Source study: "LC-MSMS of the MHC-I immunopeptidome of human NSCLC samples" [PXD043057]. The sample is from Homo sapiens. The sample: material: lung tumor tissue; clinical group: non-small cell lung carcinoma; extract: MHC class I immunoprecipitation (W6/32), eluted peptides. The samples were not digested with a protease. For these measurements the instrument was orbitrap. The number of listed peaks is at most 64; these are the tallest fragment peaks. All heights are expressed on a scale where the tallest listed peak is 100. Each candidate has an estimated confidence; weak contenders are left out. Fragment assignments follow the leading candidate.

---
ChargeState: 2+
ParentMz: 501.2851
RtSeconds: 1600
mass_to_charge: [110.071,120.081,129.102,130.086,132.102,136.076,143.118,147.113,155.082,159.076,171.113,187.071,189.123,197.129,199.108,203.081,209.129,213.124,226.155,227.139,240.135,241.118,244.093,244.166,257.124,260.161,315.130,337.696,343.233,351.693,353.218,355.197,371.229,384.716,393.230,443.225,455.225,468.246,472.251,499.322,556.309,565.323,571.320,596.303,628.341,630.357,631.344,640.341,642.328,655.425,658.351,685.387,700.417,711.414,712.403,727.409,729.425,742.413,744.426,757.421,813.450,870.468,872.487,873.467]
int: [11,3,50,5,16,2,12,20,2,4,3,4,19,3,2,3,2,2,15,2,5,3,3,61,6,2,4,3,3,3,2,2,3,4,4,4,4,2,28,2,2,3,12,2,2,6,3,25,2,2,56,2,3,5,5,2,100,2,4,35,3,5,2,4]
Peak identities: 132.102 is y1, 189.123 is y2, 260.161 is y3, 631.344 is y7, 744.426 is y8, 873.467 is y9, 371.229 is b3, 499.322 is b4, 685.387 is b6, 742.413 is b7, 813.450 is b8, 870.468 is b9, 171.113 is y2-H2O, 240.135 is b2-H2O, 241.118 is b2-NH3, 353.218 is b3-H2O, 343.233 is a3
Shortlist:
- KELKDAGAGL	very likely
PTMs: none
Chemical formula: C43H76N12O15
Error: +0.3 ppm
Explained intensity: 13%
Bonds covered: 8 of 9
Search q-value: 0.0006
Observed mass: 1000.556 Da